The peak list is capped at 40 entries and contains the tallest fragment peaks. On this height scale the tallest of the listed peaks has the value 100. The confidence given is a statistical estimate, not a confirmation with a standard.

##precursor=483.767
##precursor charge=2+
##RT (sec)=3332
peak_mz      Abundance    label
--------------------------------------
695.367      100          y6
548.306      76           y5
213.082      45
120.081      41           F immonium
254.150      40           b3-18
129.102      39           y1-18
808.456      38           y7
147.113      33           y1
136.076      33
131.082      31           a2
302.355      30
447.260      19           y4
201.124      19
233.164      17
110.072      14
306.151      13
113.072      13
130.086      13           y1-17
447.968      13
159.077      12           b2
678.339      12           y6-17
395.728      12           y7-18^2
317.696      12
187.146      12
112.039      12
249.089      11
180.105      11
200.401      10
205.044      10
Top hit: GTLFTNSVK
Assignment confidence: almost certain, 99%
Mods: none | Formula: C43H71N11O14 | Intensity explained: 63% | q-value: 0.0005 | Protein match: Mitochondrial carnitine carrier (CRC1, Q12289) | Protein positions: 88-96 | Neutral mass: 965.519 Da

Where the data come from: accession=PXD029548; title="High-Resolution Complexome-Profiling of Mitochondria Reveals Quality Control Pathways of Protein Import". Source species: Saccharomyces cerevisiae. Experimental condition: material: isolated mitochondria; extract: digitonin-solubilised protein complexes, blue native gel slice; fraction: gel slice 113. Cleaved with trypsin. For these measurements the instrument was Orbitrap Exploris 480.